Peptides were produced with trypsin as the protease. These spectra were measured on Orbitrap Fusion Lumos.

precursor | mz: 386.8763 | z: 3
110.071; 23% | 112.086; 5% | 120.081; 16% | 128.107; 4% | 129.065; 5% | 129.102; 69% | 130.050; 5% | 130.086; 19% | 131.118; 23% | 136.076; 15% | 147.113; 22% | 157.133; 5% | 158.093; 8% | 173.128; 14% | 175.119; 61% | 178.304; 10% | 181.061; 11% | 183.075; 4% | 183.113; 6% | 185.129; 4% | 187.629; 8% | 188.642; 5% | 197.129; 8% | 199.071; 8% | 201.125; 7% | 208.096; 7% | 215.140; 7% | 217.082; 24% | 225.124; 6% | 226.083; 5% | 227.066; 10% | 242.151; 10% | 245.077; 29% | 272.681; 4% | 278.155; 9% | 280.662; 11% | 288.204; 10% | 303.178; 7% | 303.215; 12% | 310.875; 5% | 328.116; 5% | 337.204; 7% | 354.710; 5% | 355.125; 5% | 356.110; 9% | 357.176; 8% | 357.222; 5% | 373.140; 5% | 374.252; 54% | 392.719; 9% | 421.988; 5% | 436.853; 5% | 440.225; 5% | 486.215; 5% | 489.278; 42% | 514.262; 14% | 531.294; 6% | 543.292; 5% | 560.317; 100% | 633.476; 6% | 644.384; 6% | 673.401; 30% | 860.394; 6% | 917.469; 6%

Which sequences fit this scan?
1. LQN[+0.9840]ELADAKR - confident

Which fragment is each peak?
y1 (175.119) | y2 (303.215) | y3 (374.252) | y3^2+ (187.629) | y4 (489.278) | y5 (560.317) | y5^2+ (280.662) | y6 (673.401) | y6^2+ (337.204) | y8 (917.469) | b2 (242.151) | b3 (357.176) | b4 (486.215) | y1-NH3 (158.093) | y3-NH3 (357.222) | y5-NH3 (543.292) | y7-H2O^2+ (392.719) | y9-H2O^2+ (514.262) | b2-NH3 (225.124) | int(LA-CO) (157.133) | int(LA) (185.129) | int(N[+0.9840]E-CO) (217.082) | int(N[+0.9840]E-H2O) (227.066) | int(N[+0.9840]E) (245.077) | imm. R-NH3 (112.086)

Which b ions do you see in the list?
b2, b3 and b4.